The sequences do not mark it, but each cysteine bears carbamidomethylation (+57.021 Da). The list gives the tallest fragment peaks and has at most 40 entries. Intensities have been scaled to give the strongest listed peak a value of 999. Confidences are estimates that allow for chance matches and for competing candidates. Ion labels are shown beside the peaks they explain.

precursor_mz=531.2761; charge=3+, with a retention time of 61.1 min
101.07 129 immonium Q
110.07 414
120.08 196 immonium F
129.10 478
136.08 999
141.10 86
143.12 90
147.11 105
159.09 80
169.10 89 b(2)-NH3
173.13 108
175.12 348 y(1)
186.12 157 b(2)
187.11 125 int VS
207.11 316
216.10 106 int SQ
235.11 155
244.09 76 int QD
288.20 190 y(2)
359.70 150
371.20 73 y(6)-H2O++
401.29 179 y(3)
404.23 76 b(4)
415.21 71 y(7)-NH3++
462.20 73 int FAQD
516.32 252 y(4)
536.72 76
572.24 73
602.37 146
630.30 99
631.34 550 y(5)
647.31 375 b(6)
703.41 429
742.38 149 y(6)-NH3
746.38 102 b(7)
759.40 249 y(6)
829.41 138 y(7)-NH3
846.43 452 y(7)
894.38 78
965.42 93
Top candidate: GKFAQDVSQDDLIR (secure, 99%)
PTMs: none
Chemical formula: C68H110N20O24
Bonds covered: 10 of 13
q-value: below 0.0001
Protein: Vacuolar-sorting protein SNF8 (Snf8, Q9CZ28)
Location: 133-146
Species: Mus musculus
Residues whose order the peaks leave open: G1-K2, F3-A4, Q5-D6

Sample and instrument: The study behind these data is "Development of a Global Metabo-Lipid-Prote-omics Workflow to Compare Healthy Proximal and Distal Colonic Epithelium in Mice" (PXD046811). Taxon: Mus musculus. Sample conditions: genotype: wild type; health: healthy. Proteins were cut into peptides with trypsin. MS instrument: Q Exactive HF-X | fragmentation: HCD.